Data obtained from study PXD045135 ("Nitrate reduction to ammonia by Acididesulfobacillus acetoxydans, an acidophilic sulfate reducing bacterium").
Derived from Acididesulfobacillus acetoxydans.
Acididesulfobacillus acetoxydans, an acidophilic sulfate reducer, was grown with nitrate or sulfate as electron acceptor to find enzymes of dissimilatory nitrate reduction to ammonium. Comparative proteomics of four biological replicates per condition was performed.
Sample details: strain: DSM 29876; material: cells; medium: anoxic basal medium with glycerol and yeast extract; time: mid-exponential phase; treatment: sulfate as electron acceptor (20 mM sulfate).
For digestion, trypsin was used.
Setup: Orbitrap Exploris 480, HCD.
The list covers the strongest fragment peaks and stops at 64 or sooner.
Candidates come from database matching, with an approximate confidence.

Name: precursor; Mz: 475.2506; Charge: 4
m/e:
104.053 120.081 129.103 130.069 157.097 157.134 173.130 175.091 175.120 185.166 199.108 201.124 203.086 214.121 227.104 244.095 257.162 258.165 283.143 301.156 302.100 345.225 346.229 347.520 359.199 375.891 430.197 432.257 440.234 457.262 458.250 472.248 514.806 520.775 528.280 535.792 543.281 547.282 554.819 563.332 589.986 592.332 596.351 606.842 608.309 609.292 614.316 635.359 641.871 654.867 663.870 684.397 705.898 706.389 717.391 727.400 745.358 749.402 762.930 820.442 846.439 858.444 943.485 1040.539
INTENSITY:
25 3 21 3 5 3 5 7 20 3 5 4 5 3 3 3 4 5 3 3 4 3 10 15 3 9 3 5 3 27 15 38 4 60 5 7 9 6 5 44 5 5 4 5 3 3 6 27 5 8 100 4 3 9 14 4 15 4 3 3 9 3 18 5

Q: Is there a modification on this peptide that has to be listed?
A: None.

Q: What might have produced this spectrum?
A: MALKDADLPPEGLDKER, near certain, 99%

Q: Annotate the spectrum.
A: 104.05 -> imm(M); 175.09 -> a2; 175.12 -> y1; 203.09 -> b2; 214.12 -> b4-NH3²⁺; 302.10 -> int DAD; 347.52 -> y9³⁺; 359.20 -> y6²⁺; 430.20 -> int KDAD; 432.26 -> y3; 472.25 -> y8²⁺; 520.78 -> y9²⁺; 528.28 -> y14³⁺; 547.28 -> y4; 609.29 -> int PPEGLD; 717.39 -> y6; 745.36 -> b7; 846.44 -> y7; 858.44 -> b8; 943.49 -> y8; 1040.54 -> y9

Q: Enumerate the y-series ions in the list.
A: y1, y3, y4, y6, y7, y8, y9 and y14.

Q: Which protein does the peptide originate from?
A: 3-oxoacyl-[acyl-carrier-protein] synthase 2 (DEACI_0867, A0A8S0WQM3), residues 83 to 99.

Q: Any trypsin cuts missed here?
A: 2: after K4 and K15.